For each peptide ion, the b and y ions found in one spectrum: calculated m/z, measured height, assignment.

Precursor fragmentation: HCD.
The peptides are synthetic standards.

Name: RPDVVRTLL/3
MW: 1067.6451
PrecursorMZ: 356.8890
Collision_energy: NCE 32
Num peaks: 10
132.102 45 y_1
245.186 4 y_2
254.161 23 b_2
362.217 84 b_6++
369.188 100 b_3
412.741 33 b_7++
468.257 35 b_4
502.335 35 y_4
567.325 11 b_5
601.403 45 y_5

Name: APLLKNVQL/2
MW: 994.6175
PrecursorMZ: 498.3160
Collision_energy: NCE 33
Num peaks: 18
132.102 36 y_1
169.097 100 b_2
260.160 24 y_2
282.181 43 b_3
359.229 4 y_3
368.739 7 b_7++
395.265 22 b_4
432.769 3 b_8++
462.797 42 y_8++
473.272 5 y_4
523.360 11 b_5
601.367 48 y_5
637.403 22 b_6
714.451 66 y_6
736.472 38 b_7
827.535 55 y_7
864.530 12 b_8
924.588 8 y_8

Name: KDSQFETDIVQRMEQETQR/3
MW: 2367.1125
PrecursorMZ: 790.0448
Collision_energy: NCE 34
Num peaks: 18
175.119 100 y_1
244.129 23 b_2
303.178 8 y_2
331.161 13 b_3
404.225 25 y_3
606.288 6 b_5
652.822 12 y_10++
661.326 15 y_5
709.364 51 y_11++
766.878 11 y_12++
817.402 28 y_13++
881.923 19 y_14++
921.409 13 y_7
955.457 38 y_15++
1019.487 8 y_16++
1063.003 28 y_17++
1064.490 20 b_9
1120.516 22 y_18++

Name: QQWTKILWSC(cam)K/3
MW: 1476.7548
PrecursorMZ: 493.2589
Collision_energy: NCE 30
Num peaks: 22
147.113 10 y_1
257.124 6 b_2
290.631 2 y_4++
307.143 25 y_2
347.173 5 y_5++
394.175 55 y_3
403.715 1 y_6++
443.204 2 b_3
467.763 9 y_7++
518.286 16 y_8++
544.251 2 b_4
580.255 100 y_4
586.317 1 b_9++
611.326 25 y_9++
666.332 5 b_10++
672.346 1 b_5
675.355 3 y_10++
693.339 59 y_5
785.430 2 b_6
806.423 26 y_6
934.518 6 y_7
1035.566 4 y_8

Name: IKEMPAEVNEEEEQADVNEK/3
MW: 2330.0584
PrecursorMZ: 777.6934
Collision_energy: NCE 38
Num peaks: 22
147.113 26 y_1
242.186 24 b_2
276.155 32 y_2
371.229 31 b_3
390.198 100 y_3
489.267 68 y_4
502.269 26 b_4
506.760 2 b_9++
604.294 68 y_5
670.359 13 b_6
675.331 79 y_6
799.402 36 b_7
803.389 30 y_7
898.470 17 b_8
915.405 12 y_16++
932.432 33 y_8
1012.513 12 b_9
1061.475 23 y_9
1141.556 8 b_10
1190.517 8 y_10
1270.598 3 b_11
1433.603 2 y_12

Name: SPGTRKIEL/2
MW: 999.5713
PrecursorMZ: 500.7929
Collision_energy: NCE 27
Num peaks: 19
132.102 7 y_1
185.092 17 b_2
242.114 3 b_3
261.145 8 y_2
314.182 2 b_6++
370.724 19 b_7++
374.229 3 y_3
408.751 26 y_7++
435.246 100 b_8++
457.277 84 y_8++
499.262 4 b_5
502.324 2 y_4
627.357 16 b_6
658.425 3 y_5
740.441 37 b_7
759.472 7 y_6
816.494 50 y_7
869.484 7 b_8
913.547 5 y_8